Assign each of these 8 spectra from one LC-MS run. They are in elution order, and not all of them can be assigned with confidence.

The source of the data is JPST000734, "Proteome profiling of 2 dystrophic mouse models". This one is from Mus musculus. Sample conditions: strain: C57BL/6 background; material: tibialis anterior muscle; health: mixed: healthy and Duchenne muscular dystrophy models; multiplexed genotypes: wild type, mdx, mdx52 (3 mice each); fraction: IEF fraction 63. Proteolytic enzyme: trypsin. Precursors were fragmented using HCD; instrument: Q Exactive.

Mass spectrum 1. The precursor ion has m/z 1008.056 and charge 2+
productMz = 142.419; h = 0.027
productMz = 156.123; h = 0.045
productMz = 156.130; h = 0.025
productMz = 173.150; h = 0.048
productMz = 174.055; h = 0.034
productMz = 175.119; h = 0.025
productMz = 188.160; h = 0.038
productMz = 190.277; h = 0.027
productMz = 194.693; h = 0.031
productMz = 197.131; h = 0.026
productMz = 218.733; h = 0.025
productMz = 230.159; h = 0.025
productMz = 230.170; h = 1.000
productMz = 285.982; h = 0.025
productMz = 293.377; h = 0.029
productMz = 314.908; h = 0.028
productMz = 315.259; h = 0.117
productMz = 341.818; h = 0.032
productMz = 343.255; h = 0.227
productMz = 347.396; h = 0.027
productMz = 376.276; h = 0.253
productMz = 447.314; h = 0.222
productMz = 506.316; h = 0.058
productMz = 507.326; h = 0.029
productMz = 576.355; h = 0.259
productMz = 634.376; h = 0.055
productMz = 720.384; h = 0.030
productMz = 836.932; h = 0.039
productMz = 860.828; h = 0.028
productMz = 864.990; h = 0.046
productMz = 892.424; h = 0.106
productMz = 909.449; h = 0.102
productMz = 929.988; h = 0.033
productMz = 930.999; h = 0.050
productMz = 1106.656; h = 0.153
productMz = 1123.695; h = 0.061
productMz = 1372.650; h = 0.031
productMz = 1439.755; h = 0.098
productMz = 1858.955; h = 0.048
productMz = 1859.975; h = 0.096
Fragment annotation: 230.170 = tag ion, 315.259 = a1, 343.255 = b1, 376.276 = y1, 447.314 = y2, 506.316 = b2, 576.355 = y3, 634.376 = b3, 720.384 = b7(2+), 836.932 = y9(2+), 892.424 = y5-17, 909.449 = y5, 1106.656 = b5, 1439.755 = b7
Top hit: [TMT6plex]-LYQK[TMT6plex]DW[Dioxidation]DEAK[TMT6plex] (prob. 0.90)
Mods: a TMT 6/10/11-plex tag on the N-terminus, a TMT 6/10/11-plex tag on K4, dioxidation on W6 and a TMT 6/10/11-plex tag on K10 | Elemental formula: C83[13C]12H146N17[15N]3O27 | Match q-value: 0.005 | Species: Mus musculus

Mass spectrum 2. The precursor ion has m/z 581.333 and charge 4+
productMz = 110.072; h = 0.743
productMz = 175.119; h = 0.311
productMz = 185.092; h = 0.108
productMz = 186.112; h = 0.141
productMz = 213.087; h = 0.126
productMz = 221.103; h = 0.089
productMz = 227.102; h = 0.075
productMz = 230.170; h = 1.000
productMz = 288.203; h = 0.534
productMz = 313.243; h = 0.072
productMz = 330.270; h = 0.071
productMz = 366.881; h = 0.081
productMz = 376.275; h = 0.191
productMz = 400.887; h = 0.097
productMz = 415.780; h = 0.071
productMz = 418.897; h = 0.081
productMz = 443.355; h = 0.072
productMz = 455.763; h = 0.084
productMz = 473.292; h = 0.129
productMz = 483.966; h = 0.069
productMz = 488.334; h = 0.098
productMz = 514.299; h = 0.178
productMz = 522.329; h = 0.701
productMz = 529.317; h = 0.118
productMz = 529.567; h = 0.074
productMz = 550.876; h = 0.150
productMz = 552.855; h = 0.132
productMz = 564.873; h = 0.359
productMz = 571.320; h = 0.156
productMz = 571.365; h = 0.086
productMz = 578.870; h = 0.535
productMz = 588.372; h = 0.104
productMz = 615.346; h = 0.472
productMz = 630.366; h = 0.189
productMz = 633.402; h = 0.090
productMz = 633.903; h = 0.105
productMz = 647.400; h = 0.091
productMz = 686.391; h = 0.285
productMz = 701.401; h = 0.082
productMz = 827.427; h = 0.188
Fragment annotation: 110.072 = imm H, 175.119 = y1, 185.092 = int(PD-28), 213.087 = int(PD), 227.102 = int(PE), 230.170 = tag ion, 288.203 = y2, 473.292 = int(DK[TMT6plex]), 514.299 = y4, 522.329 = b4(2+), 571.365 = b2, 578.870 = b5(2+), 615.346 = y5, 647.400 = b6(2+), 686.391 = b3, 701.401 = int(K[Succinyl]DK[TMT6plex]), 827.427 = y7
Top hit: [TMT6plex]-LK[Succinyl]DK[TMT6plex]IHTTPDTPEIR (prob. 0.85)
Mods: a TMT 6/10/11-plex tag on the N-terminus, succinylation on K2 and a TMT 6/10/11-plex tag on K4 | Elemental formula: C97[13C]8H174N24[15N]2O32 | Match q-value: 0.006 | Species: Mus musculus

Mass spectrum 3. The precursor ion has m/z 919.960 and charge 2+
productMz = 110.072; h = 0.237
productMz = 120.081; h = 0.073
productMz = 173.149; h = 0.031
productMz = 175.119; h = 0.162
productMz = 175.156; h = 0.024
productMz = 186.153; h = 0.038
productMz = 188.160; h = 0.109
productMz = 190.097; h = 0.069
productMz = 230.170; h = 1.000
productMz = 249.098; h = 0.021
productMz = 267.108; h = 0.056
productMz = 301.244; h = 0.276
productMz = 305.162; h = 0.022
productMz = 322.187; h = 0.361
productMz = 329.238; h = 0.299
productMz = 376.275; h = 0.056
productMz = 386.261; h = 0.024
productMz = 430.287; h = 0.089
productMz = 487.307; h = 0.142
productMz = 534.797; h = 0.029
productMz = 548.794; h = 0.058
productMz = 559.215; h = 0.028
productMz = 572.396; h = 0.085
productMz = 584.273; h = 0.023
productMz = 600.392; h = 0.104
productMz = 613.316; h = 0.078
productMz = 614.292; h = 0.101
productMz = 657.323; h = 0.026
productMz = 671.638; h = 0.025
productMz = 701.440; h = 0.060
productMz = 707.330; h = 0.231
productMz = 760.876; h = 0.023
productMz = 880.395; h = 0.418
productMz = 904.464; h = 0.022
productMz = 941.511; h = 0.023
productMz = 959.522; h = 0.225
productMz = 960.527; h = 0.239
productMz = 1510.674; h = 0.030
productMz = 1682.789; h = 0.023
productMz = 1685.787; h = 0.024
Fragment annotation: 110.072 = imm H, 120.081 = imm F, 175.119 = y1, 230.170 = tag ion, 249.098 = int(HE-18), 267.108 = int(HE), 301.244 = a1, 305.162 = y2-17, 322.187 = y2, 329.238 = b1, 430.287 = b2, 487.307 = b3, 548.794 = b8(2+), 559.215 = int(HEYE), 572.396 = a4, 600.392 = b4, 613.316 = b9(2+), 614.292 = y4, 701.440 = b5, 880.395 = y6, 941.511 = b7-18, 959.522 = b7, 960.527 = b7+i, 1510.674 = y12
Top hit: [TMT6plex]-VTGLTE[Methyl]DHEYEFR (prob. 0.70); [TMT6plex]-VTGLTED[Methyl]HEYEFR (prob. 0.15)
The doubt is over which residue is modified.
Species: Mus musculus

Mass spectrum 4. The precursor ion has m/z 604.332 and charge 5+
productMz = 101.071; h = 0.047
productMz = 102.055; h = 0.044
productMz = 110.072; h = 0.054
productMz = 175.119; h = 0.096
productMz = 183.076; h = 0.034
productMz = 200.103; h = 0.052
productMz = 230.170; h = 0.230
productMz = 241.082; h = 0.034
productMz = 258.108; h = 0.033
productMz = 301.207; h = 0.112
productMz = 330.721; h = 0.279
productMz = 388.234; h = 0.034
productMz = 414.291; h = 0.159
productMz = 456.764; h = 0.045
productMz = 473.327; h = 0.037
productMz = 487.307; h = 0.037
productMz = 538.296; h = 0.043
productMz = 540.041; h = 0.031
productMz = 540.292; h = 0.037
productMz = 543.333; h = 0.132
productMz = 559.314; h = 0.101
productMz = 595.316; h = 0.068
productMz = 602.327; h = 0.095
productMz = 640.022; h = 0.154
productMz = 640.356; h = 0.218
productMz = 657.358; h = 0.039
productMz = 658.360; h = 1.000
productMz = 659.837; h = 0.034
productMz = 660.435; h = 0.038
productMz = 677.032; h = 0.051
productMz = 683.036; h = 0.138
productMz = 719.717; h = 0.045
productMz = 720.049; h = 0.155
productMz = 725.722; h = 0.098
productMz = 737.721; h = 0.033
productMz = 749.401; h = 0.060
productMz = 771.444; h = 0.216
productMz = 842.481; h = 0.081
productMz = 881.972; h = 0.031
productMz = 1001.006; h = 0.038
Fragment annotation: 101.071 = imm Q, 102.055 = imm E, 110.072 = imm H, 175.119 = y1, 200.103 = int(AQ), 230.170 = tag ion, 258.108 = int(QE), 301.207 = b1, 330.721 = y3(2+), 388.234 = y4(2+), 414.291 = b2, 456.764 = y5(2+), 487.307 = int(EK[TMT6plex]), 538.296 = y6(2+), 543.333 = b3, 559.314 = y9(3+), 595.316 = y7(2+), 602.327 = y10(3+), 640.022 = y11(3+), 640.356 = b4-18, 658.360 = b4, 659.837 = y8(2+), 660.435 = y3, 683.036 = y12(3+), 725.722 = y13(3+), 749.401 = y14(3+), 771.444 = b5, 842.481 = b6
Top hit: [TMT6plex]-ALEDLAQELEK[TMT6plex]ENYHDQK[TMT6plex]R at M+1 (prob. 0.99)
Mods: a TMT 6/10/11-plex tag on the N-terminus, a TMT 6/10/11-plex tag on K11 and a TMT 6/10/11-plex tag on K18 | Elemental formula: C123[13C]12H217N32[15N]3O42 | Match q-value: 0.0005 | Species: Mus musculus

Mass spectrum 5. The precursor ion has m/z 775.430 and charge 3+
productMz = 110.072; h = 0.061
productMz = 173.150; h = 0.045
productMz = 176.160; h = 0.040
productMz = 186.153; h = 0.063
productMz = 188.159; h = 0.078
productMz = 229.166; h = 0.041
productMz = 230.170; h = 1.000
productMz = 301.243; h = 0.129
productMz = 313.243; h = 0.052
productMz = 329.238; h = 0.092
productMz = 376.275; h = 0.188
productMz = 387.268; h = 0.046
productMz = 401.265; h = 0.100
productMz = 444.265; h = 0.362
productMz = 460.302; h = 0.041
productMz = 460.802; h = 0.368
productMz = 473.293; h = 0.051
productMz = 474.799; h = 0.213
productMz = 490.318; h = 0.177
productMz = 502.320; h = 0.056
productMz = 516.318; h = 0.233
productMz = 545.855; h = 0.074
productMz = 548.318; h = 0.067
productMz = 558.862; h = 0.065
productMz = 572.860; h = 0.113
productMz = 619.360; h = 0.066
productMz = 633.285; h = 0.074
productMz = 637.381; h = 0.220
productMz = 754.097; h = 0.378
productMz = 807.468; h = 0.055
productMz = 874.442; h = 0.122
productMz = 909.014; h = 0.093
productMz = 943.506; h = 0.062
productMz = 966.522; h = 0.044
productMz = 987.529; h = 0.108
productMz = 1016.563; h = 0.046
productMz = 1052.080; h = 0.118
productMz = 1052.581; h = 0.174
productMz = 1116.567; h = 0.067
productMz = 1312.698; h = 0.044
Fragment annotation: 230.170 = tag ion, 301.243 = a1, 329.238 = b1, 376.275 = y1, 401.265 = b3(2+), 444.265 = b2, 473.293 = y2-17, 474.799 = b4(2+), 490.318 = y2, 548.318 = b5(2+), 619.360 = y3, 754.097 = parent-64(3+), 874.442 = y6, 987.529 = y7, 1116.567 = y8, 1312.698 = y10-64
Top hit: [TMT6plex]-VDK[TMT6plex]FM[Oxidation]IELD[Dehydrated]GTENK[TMT6plex] (prob. 0.70); [TMT6plex]-VDK[TMT6plex]FM[Oxidation]IELDGT[Dehydrated]ENK[TMT6plex] (prob. 0.15)
The doubt is over which residue is modified.
Species: Mus musculus

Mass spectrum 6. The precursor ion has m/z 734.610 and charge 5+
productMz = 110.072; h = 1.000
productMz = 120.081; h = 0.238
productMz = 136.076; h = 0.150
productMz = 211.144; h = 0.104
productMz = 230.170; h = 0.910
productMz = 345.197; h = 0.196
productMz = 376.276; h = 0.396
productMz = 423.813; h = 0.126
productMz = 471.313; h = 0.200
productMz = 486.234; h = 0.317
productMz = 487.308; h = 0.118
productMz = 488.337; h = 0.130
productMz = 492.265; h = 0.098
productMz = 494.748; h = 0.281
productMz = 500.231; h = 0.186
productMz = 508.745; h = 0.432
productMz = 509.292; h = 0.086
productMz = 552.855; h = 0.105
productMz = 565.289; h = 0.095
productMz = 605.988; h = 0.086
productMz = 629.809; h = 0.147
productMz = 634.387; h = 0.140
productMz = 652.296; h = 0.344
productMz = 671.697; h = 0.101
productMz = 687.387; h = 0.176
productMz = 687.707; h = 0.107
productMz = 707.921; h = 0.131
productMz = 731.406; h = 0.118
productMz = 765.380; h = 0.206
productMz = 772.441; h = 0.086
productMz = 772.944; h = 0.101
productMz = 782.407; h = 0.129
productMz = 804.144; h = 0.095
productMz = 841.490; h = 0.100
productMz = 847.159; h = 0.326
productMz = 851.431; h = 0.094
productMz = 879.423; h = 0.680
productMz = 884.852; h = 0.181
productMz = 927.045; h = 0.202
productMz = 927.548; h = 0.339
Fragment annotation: 110.072 = imm H, 120.081 = imm F, 136.076 = imm Y, 211.144 = int(PL), 230.170 = tag ion, 345.197 = b1, 376.276 = y1, 423.813 = y3(2+), 488.337 = y4(2+), 492.265 = b2, 500.231 = b6-17(2+), 508.745 = b6(2+), 552.855 = y5(2+), 565.289 = b7(2+), 605.988 = b11(3+), 629.809 = b8(2+), 634.387 = y6(2+), 652.296 = b3, 687.387 = int(EEAK[TMT6plex]), 707.921 = y7(2+), 765.380 = b4, 772.441 = y8(2+), 772.944 = y8(2+)+i, 804.144 = y14(3+), 847.159 = y15(3+), 851.431 = a5, 879.423 = b5, 884.852 = y16(3+), 927.045 = y11(2+), 927.548 = y11(2+)+i
Top hit: [TMT6plex]-DFC[Carbamidomethyl]LNHLEEAK[TMT6plex]PLVEFYEEIK[TMT6plex]K[TMT6plex] at M+1 (prob. 0.99)
Mods: a TMT 6/10/11-plex tag on the N-terminus, carbamidomethylation on C3, a TMT 6/10/11-plex tag on K11, a TMT 6/10/11-plex tag on K21 and a TMT 6/10/11-plex tag on K22 | Elemental formula: C158[13C]16H271N33[15N]4O46S | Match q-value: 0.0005 | Species: Mus musculus

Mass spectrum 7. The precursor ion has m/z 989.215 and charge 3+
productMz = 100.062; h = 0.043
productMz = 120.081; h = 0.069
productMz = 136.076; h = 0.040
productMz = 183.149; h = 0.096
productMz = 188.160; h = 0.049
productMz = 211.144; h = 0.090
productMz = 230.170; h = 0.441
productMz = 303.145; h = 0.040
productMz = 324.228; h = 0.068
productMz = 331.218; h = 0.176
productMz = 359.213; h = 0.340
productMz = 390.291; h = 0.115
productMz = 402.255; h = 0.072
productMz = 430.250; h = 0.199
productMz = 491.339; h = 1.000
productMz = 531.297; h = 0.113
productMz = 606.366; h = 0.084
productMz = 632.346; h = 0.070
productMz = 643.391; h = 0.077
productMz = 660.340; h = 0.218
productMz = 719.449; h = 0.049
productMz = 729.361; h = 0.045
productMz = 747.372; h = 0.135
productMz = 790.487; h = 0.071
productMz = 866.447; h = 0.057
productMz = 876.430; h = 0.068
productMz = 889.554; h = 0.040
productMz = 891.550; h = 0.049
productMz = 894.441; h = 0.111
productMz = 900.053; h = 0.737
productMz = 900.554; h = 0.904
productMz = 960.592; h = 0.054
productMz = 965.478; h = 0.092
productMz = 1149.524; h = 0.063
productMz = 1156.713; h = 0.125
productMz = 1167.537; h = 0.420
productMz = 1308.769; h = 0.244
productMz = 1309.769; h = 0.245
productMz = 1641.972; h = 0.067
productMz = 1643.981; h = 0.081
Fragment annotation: none made
Top hit: not identified

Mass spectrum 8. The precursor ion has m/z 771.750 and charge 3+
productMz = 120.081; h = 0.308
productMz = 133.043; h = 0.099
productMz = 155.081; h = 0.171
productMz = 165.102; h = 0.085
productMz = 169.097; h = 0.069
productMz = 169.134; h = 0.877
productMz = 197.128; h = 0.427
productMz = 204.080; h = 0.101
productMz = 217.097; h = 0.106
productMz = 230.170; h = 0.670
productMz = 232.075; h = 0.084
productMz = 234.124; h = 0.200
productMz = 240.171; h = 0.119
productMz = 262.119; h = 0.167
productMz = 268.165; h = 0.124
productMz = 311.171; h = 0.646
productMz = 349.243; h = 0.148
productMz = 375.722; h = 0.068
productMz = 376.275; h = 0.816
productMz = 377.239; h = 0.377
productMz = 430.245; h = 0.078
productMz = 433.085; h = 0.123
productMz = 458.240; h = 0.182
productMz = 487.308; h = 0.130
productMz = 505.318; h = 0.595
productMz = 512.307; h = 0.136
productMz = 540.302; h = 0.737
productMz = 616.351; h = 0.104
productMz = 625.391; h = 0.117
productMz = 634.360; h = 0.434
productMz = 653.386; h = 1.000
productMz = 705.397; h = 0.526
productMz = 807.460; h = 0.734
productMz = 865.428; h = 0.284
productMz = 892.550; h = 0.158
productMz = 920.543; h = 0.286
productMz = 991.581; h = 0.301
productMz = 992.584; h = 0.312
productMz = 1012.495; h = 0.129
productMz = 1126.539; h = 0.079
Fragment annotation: 120.081 = imm F, 133.043 = imm C(cam), 155.081 = int(PG), 169.097 = int(AP), 169.134 = int(PV-28), 197.128 = int(PV), 204.080 = int(C[Carbamidomethyl]A-28), 230.170 = tag ion, 232.075 = int(C[Carbamidomethyl]A), 234.124 = int(NF-28), 262.119 = int(NF), 268.165 = int(LPG), 311.171 = int(PVN), 349.243 = a1, 376.275 = y1, 377.239 = b1, 458.240 = int(PVNF), 487.308 = y2-18, 505.318 = y2, 512.307 = a2, 540.302 = b2, 616.351 = y3-18, 625.391 = a3, 634.360 = y3, 653.386 = b3, 705.397 = y4, 807.460 = b5, 865.428 = y5, 892.550 = a6, 920.543 = b6, 991.581 = b7, 992.584 = b7+i, 1012.495 = y6, 1126.539 = y7
Top hit: [TMT6plex]-FYLPGLAPVNFC[Carbamidomethyl]AEEK[TMT6plex] (prob. 0.99)
Mods: a TMT 6/10/11-plex tag on the N-terminus, carbamidomethylation on C12 and a TMT 6/10/11-plex tag on K16 | Elemental formula: C103[13C]8H167N21[15N]2O28S | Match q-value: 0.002 | Species: Mus musculus | Specificity: one end was not made by the enzyme